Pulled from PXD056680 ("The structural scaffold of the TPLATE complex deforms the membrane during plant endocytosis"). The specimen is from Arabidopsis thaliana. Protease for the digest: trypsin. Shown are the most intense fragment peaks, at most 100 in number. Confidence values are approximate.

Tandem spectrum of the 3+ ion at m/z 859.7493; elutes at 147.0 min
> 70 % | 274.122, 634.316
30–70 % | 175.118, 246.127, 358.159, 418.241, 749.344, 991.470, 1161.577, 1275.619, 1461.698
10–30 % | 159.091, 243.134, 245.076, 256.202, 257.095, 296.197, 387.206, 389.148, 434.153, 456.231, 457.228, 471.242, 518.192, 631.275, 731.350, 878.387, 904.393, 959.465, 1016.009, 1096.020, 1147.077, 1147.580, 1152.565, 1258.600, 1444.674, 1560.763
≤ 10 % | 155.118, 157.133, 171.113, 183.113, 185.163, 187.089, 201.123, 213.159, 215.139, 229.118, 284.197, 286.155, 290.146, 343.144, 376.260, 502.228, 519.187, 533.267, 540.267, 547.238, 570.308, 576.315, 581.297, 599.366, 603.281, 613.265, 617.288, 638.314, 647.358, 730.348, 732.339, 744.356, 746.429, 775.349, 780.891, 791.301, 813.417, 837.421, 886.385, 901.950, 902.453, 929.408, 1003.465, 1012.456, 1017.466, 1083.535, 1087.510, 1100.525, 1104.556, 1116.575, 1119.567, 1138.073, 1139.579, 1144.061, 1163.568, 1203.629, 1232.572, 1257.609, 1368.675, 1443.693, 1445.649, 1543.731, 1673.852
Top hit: IC[Carbamidomethyl]LC[Carbamidomethyl]LDEIVWNGLLEN[Deamidated]TDKDR - almost certain
Modified residues: carbamidomethylation on C2, carbamidomethylation on C4 and deamidation on N16
Error: +0.4 ppm
Explained intensity: 75%
Bond coverage: 20 of 20
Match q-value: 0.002
Fragment assignments:
159.091 imm(W)
171.113 int. GL
175.118 y1
185.163 int. IV-28
201.123 int. LD-28
213.159 int. IV
215.139 int. EI-28
229.118 int. LD
243.134 int. EI
245.076 int. DE
246.127 a2
274.122 b2
284.197 int. GLL
286.155 int. VW
290.146 y2
358.159 int. LDE
387.206 b3
389.148 int. C[Carbamidomethyl]LD
418.241 y3
434.153 int. C[Carbamidomethyl]LC[Carbamidomethyl]
457.228 int. DEIV
471.242 int. LDEI
518.192 int. C[Carbamidomethyl]LDE
533.267 y4
547.238 b4
581.297 y10^2
617.288 y5-17
634.316 y5
638.314 y11^2
731.350 y12^2
749.344 y6
775.349 b6
780.891 y13^2
837.421 y14^2
878.387 y7
886.385 b7-18
901.950 y15^2
902.453 y15^2+i
904.393 b7
959.465 y16^2
991.470 y8
1016.009 y17^2
1017.466 b8
1096.020 y18^2
1104.556 y9
1144.061 y19-17^2
1152.565 y19^2
1161.577 y10
1232.572 y20^2
1257.609 y11-18
1258.600 y11-17
1275.619 y11
1443.693 y12-18
1444.674 y12-17
1461.698 y12
1543.731 y13-17
1560.763 y13
1673.852 y14